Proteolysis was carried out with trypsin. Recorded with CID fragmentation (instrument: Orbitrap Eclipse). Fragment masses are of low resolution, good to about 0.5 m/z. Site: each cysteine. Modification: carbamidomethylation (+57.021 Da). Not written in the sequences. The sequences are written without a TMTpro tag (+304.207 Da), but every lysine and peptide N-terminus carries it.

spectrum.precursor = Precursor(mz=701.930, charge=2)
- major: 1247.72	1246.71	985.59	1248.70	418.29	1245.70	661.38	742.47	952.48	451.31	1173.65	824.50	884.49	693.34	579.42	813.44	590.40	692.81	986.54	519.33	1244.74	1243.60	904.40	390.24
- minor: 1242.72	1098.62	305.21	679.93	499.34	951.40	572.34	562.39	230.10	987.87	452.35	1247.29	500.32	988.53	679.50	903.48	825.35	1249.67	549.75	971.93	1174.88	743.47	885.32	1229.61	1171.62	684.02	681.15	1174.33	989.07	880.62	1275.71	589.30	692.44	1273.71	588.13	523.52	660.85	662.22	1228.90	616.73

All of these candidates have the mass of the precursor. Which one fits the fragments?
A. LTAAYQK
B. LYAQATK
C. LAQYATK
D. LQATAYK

Answer: A, LTAAYQK.

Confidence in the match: secure
What each peak is: 451.31 = y(1), 579.42 = y(2), 742.47 = y(3), 813.44 = y(4), 884.49 = y(5), 985.59 = y(6), 418.29 = b(1), 519.33 = b(2), 590.40 = b(3), 661.38 = b(4), 824.50 = b(5), 952.48 = b(6), 572.34 = b(3)-H2O, 390.24 = a(1), 692.81 = prec-H2O++, 452.35 = y(1) isotope, 662.22 = b(4) isotope, 743.47 = y(3) isotope, 825.35 = b(5) isotope, 885.32 = y(5) isotope, 986.54 = y(6) isotope